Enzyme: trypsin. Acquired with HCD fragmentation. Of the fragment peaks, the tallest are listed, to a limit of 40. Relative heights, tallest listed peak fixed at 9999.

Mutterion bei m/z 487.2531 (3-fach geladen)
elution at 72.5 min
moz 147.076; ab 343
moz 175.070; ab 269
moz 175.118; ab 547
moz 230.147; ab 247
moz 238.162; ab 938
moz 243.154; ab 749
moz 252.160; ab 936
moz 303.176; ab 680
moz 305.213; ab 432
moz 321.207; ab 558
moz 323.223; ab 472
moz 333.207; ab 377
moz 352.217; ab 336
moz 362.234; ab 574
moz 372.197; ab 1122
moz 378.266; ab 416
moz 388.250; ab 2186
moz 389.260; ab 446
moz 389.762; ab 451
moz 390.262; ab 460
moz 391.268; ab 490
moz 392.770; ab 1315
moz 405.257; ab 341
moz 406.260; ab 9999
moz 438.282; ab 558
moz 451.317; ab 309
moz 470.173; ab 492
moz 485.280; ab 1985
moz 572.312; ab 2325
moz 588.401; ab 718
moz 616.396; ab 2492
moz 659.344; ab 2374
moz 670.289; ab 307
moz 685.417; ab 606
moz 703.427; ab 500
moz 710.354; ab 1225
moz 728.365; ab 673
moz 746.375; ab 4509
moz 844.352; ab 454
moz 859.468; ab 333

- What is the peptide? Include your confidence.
  [TMTpro]-TPLSSSLS[Phospho]QR
How sure: 0.98
Alternative assignments: -

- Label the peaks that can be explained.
  147.08  internal SS-CO
175.07  internal SS
175.12  y(1)
303.18  y(2)
305.21  cleaved tag
372.20  y(3)-H3PO4
378.27  a(1)
406.26  b(1)
470.17  y(3)
485.28  y(4)-H3PO4
572.31  y(5)-H3PO4
588.40  a(3)
616.40  b(3)
659.34  y(6)-H3PO4
670.29  y(5)
685.42  b(4)-H2O
703.43  b(4)
746.38  y(7)-H3PO4
844.35  y(7)

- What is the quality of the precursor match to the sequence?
  The computed m/z is 487.2541; the error is therefore -2.0 ppm.